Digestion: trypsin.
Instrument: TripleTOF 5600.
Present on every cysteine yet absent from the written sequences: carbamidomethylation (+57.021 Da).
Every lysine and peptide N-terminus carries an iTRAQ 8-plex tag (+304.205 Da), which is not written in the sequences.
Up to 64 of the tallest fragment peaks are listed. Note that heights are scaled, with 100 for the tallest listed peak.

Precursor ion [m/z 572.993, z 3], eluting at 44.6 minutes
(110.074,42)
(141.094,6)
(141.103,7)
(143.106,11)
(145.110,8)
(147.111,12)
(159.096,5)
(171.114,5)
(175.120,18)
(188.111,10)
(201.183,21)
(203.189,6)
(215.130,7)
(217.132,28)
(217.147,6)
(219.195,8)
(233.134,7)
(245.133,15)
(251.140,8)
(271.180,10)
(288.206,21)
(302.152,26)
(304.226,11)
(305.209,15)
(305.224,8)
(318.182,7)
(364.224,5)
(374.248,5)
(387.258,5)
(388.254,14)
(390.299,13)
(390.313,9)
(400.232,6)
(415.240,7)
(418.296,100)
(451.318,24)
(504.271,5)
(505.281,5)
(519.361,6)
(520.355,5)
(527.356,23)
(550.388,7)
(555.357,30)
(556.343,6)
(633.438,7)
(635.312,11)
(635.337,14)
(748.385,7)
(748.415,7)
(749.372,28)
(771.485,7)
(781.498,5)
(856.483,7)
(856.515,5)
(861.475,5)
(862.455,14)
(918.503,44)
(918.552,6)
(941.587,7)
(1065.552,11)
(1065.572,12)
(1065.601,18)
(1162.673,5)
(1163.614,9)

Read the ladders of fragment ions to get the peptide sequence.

The neutral mass calculated from the precursor m/z 572.993 and charge 3+ is 1715.957 Da.

y ladder as read from the C-terminus, with water plus a proton (19.018) as the base:
y1 175.120: +156.102 = R
y2 288.206: +113.086 = L/I
y4 504.271: +216.065 = tentatively D + T, or E + S, order unknown
y5 635.312: +131.041 = M
y6 748.415: +113.103 = L/I
y8 918.503: +170.088 = tentatively A + V, or G + L/I, order unknown
y9 1065.572: +147.069 = F
Delta (MH+ - last y): 651.39 = an unread stretch

b ions, from the N-terminus, starting at a proton (1.007):
b1 418.296: +417.289 = L/I with the terminal +304.21
b2 555.357: +137.061 = H
b? 856.483: +301.126 = tentatively D + W, order unknown

b 555.357 plus y 1065.572 differs from the neutral mass plus two protons by 97.04 = P
b 856.483 plus y 918.503 differs from the neutral mass plus two protons by 57.01 = G
b 856.483 plus y 748.415 differs from the neutral mass plus two protons by 113.07 = L/I

Reading, N- to C-terminus: LHPFGLLM<gap 216.065>LR (unresolved stretches are given as masses). L stands for leucine or isoleucine, which have the same mass.

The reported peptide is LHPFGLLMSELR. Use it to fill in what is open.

The gap of 216.065 is SE, calculated 216.075.
Peptide mass: 1715.970 Da (calculated).

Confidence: 99%
Assigned peaks:
m/z 110.074: imm H
m/z 171.114: GL internal
m/z 175.120: y1
m/z 245.133: LM internal
m/z 271.180: y2-NH3
m/z 288.206: y2
m/z 305.209: tag ion
m/z 318.182: FGL internal
m/z 390.299: a1
m/z 418.296: b1
m/z 504.271: y4
m/z 527.356: a2
m/z 555.357: b2
m/z 635.312: y5
m/z 748.415: y6
m/z 856.483: b5
m/z 861.475: y7
m/z 918.503: y8
m/z 1065.572: y9